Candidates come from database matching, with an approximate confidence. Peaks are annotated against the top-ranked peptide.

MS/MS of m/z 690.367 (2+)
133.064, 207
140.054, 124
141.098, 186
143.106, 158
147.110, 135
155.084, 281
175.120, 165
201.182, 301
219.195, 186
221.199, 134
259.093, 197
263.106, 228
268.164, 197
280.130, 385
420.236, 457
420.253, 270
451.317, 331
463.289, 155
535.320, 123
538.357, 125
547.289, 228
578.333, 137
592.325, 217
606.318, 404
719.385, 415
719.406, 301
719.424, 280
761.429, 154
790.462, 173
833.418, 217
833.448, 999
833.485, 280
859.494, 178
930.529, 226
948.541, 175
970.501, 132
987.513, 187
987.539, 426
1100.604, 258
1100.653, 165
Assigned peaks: 280.130 [y2 +FN], 547.289 [y5 +PGL], 420.236 [b1 +(+304.21)-D], 606.318 [b2 +W], 719.406 [b3 +L], 833.448 [b4 +N], 987.513 [b6 +PG], 1100.604 [b7 +L], 263.106 [y2-17], 970.501 [b6-17], 578.333 [a2], 268.164 [internal PGL]
Putative peptide: (+304.21)-DWLNPGLFN
Estimated confidence: confident, 99%
Elemental formula: C58[13C]7H94N15[15N]O17; Theoretical neutral mass: 1378.7188 Da; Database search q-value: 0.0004; Observed mass: 1378.719 Da; Order not shown by the fragments: P5-G6, F8-N9

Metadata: The sample was sourced from Arachis hypogaea. The sample: run type: fraction series; material: shell; extract: high-pH reversed-phase peptide fraction; itraq channels: mixed treatment conditions. The protease used was trypsin. Acquired on TripleTOF 5600.